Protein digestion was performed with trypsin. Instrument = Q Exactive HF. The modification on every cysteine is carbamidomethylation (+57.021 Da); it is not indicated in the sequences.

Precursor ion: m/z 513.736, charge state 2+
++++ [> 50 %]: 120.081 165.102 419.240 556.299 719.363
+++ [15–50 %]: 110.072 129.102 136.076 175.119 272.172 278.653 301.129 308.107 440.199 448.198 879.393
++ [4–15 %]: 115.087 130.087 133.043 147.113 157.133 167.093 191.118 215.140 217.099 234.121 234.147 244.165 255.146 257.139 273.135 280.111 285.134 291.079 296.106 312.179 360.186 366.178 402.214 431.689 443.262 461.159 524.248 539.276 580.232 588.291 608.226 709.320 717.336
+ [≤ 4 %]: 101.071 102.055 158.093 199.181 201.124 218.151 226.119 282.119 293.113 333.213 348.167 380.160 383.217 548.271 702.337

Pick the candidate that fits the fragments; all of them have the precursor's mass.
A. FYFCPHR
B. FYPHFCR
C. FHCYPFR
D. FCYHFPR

Option D: FCYHFPR.

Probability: 99%
Peak annotations: 110.072: imm. H; 120.081: imm. F; 133.043: imm. C(cam); 136.076: imm. Y; 158.093: y1-NH3; 175.119: y1; 255.146: y2-NH3; 257.139: internal HF-CO; 272.172: y2; 273.135: internal YH-CO; 278.653: y4 2+; 280.111: a2; 285.134: internal HF; 301.129: internal YH; 308.107: b2; 360.186: y5 2+; 402.214: y3-NH3; 419.240: y3; 431.689: y6-NH3 2+; 440.199: y6 2+; 448.198: internal YHF; 461.159: internal CYH; 539.276: y4-NH3; 556.299: y4; 580.232: a4; 608.226: b4; 702.337: y5-NH3; 719.363: y5; 879.393: y6